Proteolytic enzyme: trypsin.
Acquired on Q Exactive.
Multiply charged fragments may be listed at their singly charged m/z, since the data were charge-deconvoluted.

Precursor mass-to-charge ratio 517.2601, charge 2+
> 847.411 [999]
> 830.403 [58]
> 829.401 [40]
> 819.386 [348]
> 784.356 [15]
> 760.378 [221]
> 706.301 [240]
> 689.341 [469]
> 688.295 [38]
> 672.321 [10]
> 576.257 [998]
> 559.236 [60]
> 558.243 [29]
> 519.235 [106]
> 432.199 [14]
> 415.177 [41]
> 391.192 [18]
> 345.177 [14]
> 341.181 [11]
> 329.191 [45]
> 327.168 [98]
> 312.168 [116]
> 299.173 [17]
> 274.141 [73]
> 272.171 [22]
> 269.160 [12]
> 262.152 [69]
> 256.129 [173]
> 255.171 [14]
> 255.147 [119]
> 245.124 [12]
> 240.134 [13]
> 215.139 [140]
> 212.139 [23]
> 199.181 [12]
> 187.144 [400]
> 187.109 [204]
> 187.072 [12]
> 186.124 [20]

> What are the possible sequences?
SVSALGSCGPR
Assignment confidence: 0.99

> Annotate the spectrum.
m/z 847.411: y9
m/z 576.257: y6
m/z 689.341: y7
m/z 760.378: y8
m/z 187.109: b2
m/z 256.129: b3-H2O
m/z 255.147: y2-NH3
m/z 312.168: y3-NH3
m/z 519.235: y5
m/z 327.168: b4-H2O
m/z 274.141: b3
m/z 329.191: y3
m/z 415.177: y4-NH3
m/z 829.401: y9-H2O
m/z 558.243: y6-H2O
m/z 272.171: y2
m/z 432.199: y4
m/z 345.177: b4
m/z 672.321: y7-NH3

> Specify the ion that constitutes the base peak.
m/z 847.411 is identified as y9, representing the last 9 residues (SALGSCGPR), charge 1+.

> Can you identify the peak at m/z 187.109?
The peak at m/z 187.109 belongs to b2, i.e. the first 2 residues (SV), charge 1+.

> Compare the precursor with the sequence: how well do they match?
The m/z calculates to 517.2584, so the error is +3.3 ppm.